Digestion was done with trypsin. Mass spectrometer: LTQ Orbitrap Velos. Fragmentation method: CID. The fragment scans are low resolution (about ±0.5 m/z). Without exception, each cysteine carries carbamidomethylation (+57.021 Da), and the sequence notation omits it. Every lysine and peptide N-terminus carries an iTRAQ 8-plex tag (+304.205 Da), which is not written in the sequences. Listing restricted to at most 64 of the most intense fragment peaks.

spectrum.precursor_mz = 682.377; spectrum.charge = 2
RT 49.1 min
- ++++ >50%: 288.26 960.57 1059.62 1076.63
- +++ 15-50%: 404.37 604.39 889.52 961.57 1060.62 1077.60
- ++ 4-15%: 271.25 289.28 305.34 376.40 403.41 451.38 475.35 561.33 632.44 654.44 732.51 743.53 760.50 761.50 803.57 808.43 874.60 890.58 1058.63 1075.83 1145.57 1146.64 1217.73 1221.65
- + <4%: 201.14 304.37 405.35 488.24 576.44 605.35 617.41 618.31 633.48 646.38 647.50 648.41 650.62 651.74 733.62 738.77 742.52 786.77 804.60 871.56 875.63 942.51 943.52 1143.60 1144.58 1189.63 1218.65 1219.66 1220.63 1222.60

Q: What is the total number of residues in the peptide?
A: The peptide has 10 residues.

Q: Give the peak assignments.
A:
ion	m/z
y2	288.26
y3	403.41
y5	561.33
y6	632.44
y7	760.50
y8	889.52
y9	960.57
b1	404.37
b2	475.35
b3	604.39
b4	732.51
b5	803.57
b6	874.60
b8	1076.63
b9	1189.63
y2-NH3	271.25
y7-H2O	742.52
y7-NH3	743.53
y8-H2O	871.56
y9-H2O	942.51
b8-H2O	1058.63
b8-NH3	1059.62
a1	376.40
a3	576.44
b1 iso1	405.35
b3 iso1	605.35
y6 iso1	633.48
b4 iso1	733.62
y7 iso1	761.50
b5 iso1	804.60
b6 iso1	875.63
y8 iso1	890.58
b8-NH3 iso1	1060.62
b8 iso1	1077.60

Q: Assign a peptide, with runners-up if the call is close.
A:
#1 VAEQAASDLR (very strong)

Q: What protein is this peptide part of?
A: Myosin heavy chain 14 (Myh14, A0A8I6A9A3, Rattus norvegicus), residues 1598 to 1607.

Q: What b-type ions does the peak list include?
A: b1, b2, b3, b4, b5, b6, b8 and b9.